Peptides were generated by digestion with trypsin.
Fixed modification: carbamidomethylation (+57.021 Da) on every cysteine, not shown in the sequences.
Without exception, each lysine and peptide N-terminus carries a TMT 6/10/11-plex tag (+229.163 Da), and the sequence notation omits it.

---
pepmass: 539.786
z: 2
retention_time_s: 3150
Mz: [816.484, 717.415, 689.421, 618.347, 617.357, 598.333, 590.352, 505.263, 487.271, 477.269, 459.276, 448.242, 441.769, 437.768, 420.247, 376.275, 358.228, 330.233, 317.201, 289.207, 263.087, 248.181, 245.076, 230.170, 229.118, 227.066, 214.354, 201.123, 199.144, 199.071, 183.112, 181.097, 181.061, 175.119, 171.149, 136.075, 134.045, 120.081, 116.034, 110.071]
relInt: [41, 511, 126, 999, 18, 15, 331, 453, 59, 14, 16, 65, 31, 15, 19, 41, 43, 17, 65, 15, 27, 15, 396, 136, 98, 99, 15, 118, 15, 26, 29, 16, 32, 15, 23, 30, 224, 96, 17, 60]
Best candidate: SMGLVVED
Chance of being right: 99%
Molecular formula: C43[13C]4H80N9[15N]O16S | Calculated mass: 1077.5579 Da | Intensity explained: 84% | Neutral mass: 1077.557 Da
What each peak is: 116.034 is y1-H2O, 134.045 is y1, 171.149 is int VV-CO, 199.144 is int VV, 201.123 is int VE-CO, 229.118 is int VE, 230.170 is intact tag, 245.076 is y2-H2O, 263.087 is y2, 289.207 is a1, 317.201 is b1, 420.247 is a2, 448.242 is b2, 477.269 is a3, 505.263 is b3, 590.352 is a4, 618.347 is b4, 689.421 is a5, 717.415 is b5, 816.484 is b6